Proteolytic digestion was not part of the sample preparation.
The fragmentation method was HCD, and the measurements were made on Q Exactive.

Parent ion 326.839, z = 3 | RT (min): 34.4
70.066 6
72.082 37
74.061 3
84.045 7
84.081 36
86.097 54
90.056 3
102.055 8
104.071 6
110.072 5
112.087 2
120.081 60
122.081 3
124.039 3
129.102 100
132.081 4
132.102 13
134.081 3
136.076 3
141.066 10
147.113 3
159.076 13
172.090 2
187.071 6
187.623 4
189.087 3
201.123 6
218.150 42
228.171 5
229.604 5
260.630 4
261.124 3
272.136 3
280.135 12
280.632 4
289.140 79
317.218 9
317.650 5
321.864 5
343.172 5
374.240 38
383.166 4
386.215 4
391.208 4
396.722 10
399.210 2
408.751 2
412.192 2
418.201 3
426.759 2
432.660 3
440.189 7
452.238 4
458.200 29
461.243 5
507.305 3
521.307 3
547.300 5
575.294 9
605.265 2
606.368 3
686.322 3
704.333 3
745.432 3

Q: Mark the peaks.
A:
  120.08 imm F
  218.15 y2+
  374.24 y4+
  72.08 imm V
  84.08 imm K-NH3
  458.20 b4+
  159.08 a2+
  396.72 y7++
  317.22 y3+
  102.06 imm E
  440.19 b4-H2O+
  84.05 imm E-H2O
  201.12 y2-NH3+
  187.07 b2+
  461.24 y8++
  343.17 b3+
  229.60 b4++
  452.24 y8-H2O++
  187.62 y4++
  90.06 y1+
  521.31 y5+
  172.09 b3++
  605.27 b5+
  112.09 imm R-NH3

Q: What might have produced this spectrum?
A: GERDFGVKA
How sure: 99%

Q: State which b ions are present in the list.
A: b2, b3, b4 and b5.

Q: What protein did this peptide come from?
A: Adenosine deaminase (ADA, P00813), residues 140 to 148.

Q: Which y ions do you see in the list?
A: y1, y2, y3, y4, y5, y7 and y8.